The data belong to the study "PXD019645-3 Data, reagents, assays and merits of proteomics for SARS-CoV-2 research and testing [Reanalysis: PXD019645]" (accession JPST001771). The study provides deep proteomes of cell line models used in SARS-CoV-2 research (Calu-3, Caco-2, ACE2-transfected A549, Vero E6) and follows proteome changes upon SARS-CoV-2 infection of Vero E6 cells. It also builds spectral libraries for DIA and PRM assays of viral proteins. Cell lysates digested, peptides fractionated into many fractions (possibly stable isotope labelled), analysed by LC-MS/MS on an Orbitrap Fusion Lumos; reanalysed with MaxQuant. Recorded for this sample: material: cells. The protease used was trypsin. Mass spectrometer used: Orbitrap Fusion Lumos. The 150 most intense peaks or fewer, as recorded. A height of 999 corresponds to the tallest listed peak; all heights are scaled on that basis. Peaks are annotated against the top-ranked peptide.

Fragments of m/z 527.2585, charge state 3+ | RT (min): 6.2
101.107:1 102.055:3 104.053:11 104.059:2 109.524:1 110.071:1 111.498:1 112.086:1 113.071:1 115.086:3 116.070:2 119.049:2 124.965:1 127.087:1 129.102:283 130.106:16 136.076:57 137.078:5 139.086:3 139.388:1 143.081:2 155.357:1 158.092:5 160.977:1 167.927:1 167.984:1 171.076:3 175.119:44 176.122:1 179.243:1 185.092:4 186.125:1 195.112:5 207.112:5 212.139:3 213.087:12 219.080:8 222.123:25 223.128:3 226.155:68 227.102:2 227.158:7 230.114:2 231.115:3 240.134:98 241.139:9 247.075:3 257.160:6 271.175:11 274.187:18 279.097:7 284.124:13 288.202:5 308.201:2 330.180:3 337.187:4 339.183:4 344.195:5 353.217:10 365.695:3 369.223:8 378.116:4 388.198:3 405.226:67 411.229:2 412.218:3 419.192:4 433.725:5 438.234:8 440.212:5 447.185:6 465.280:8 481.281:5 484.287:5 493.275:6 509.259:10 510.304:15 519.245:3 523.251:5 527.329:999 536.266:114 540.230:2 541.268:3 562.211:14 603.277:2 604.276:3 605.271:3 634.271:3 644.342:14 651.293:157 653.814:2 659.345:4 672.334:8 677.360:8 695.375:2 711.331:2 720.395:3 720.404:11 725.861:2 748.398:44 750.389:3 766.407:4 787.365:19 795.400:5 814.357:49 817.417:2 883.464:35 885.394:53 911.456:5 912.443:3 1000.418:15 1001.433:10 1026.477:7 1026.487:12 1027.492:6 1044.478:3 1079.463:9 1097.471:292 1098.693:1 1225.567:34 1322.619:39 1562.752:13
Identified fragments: 175.119 y1 +R, 274.187 y2 +V, 405.226 y3 +M, 536.266 y4 +M, 651.293 y5 +D, 814.357 y6 +Y, 885.394 y7 +A, 1000.418 y8 +D, 1097.471 y9 +P, 1225.567 y10 +K, 1322.619 y11 +P, 725.861 y12++ +K, 695.375 b6, 766.407 b7 +A, 158.092 y1-NH3, 257.160 y2-NH3, 388.198 y3-NH3, 519.245 y4-NH3, 634.271 y5-NH3, 1079.463 y9-H2O, 540.230 y9-H2O++, 604.276 y10-H2O++, 240.134 b2-H2O, 337.187 b3-H2O, 465.280 b4-H2O, 677.360 b6-H2O, 339.183 b6-H2O++, 748.398 b7-H2O, 911.456 b8-H2O, 912.443 b8-NH3, 1026.487 b9-H2O, 102.055 a1, 185.092 int PD-CO, 213.087 int PD, 219.080 int DM-CO, 226.155 int KP, 231.115 int MV, 247.075 int DM, 279.097 int YD, 284.124 int PDA, 378.116 int DMM, 412.218 int KPDA, 438.234 int PKPD, 447.185 int PDAY, 562.211 int PDAYD, 672.334 int PKPDAY, 101.107 Imm-K, 104.053 Imm-M, 112.086 Imm-R-NH3, 136.076 Imm-Y, 137.078 Imm-Y M+1, 176.122 y1 M+1, 227.158 int KP M+1, 241.139 b2-H2O M+1, 1027.492 b9-H2O M+1
Sequence: EKPKPDAYDMMVR [secure]
Molecular formula: C68H110N18O21S2 | Monoisotopic mass: 1578.7534 Da | Mass error: +0.1 ppm | Bond coverage: 12 of 12 | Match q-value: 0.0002